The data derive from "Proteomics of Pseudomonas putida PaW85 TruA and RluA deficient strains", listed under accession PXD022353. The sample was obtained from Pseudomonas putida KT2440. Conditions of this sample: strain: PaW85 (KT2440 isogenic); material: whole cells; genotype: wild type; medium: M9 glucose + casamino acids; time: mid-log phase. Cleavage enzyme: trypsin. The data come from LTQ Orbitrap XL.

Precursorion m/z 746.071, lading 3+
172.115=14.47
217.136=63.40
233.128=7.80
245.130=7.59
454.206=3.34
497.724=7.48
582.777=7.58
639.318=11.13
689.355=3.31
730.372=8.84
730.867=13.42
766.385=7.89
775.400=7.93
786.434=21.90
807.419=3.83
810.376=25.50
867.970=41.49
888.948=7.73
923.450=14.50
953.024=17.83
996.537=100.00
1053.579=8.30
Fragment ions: 217.136 -> a2 | 245.130 -> b2 | 786.434 -> y13++ | 807.419 -> y6 | 867.970 -> y14++ | 953.024 -> y16++ | 996.537 -> y17++
Top hit: MLSGLYGLLRPLDLMQPYR
Assignment confidence: 0.90
PTMs: none; Monoisotopic mass: 2235.1908 Da; Species: Pseudomonas putida; Precursor neutral mass: 2235.191 Da